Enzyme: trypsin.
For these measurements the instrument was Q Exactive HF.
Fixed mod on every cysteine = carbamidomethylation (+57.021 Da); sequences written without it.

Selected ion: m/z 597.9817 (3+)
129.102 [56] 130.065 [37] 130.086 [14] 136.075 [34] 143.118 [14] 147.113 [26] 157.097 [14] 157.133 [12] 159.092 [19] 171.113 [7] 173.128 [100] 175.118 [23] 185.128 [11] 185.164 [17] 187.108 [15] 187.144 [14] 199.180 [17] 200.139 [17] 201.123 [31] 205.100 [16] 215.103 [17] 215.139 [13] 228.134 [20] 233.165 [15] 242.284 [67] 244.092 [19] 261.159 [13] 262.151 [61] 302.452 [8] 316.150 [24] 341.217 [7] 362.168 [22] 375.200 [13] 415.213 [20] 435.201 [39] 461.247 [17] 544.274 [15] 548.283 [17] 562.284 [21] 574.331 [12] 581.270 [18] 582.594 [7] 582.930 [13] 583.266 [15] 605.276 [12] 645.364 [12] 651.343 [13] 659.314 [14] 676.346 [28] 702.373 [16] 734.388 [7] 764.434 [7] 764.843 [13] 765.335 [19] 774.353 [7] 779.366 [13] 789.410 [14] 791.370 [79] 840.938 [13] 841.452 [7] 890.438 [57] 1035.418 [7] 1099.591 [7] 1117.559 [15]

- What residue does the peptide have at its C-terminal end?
  Lysine (K)

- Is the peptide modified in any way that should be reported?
  No.

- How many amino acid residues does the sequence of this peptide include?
  15 residues in total.

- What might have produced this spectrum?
  SIDVFINIVDQICQK
Certainty: 99%

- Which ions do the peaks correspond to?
  * 173.13 = a2
* 791.37 = y6
* 890.44 = y7
* 129.10 = y1-18
* 435.20 = y3
* 201.12 = b2
* 676.35 = y5
* 147.11 = y1
* 316.15 = b3
* 362.17 = int. DVF
* 562.28 = b5
* 415.21 = b4
* 548.28 = y4
* 1117.56 = y9
* 544.27 = b5-18
* 659.31 = y5-17
* 789.41 = b7
* 130.09 = y1-17
* 375.20 = int. FIN
* 341.22 = int. INI
* 774.35 = y6-17

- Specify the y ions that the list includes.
  y1, y3, y4, y5, y6, y7 and y9.

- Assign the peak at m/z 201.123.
  m/z 201.123 corresponds to b2, i.e. the first 2 residues (SI), charge 1+.